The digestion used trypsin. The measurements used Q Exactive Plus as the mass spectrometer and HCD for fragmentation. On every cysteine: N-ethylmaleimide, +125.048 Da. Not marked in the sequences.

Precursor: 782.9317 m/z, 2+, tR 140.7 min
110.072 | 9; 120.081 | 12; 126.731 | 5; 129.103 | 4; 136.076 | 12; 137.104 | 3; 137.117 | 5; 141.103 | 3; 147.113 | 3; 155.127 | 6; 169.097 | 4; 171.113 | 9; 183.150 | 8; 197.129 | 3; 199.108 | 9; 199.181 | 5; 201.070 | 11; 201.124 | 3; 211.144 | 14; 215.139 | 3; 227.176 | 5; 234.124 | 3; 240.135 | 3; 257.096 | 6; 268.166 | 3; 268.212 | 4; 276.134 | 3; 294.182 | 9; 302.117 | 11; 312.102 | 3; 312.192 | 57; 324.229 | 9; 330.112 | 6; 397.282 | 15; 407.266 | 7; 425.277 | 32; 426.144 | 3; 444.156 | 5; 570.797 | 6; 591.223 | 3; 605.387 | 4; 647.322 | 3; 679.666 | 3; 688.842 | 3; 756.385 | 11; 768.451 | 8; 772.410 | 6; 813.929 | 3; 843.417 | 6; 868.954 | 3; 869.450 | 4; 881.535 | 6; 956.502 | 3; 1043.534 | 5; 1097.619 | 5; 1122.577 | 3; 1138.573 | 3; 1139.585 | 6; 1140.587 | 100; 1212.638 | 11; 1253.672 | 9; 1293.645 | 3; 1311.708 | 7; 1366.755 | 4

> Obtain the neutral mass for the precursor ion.
Take the m/z, subtract 1.00728, multiply what remains by 2, and you get 1563.849 Da.

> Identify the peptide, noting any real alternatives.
{"TPLLPSLSPYCLK(+8)": "99%"}

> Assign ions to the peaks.
1140.59  y9
312.19  b3
425.28  b4
397.28  a4
211.14  internal PL
136.08  immonium Y
756.39  y5
199.11  b2
324.23  internal PLL
294.18  b3-H2O
171.11  a2
1253.67  y10
183.15  internal PL-CO
407.27  b4-H2O
570.80  y9++
843.42  y6
155.13  y1
1043.53  y8
137.12  y1-H2O
227.18  internal LL
199.18  internal LL-CO
1366.76  y11
268.21  y2
1122.58  y9-H2O
201.12  internal SL
956.50  y7

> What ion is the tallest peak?
Peak at m/z 1140.587, assigned y9: the last 9 residues (PSLSPYCLK), charge 1+.

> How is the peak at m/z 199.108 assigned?
m/z 199.108: b2, the first 2 residues (TP), charge 1+.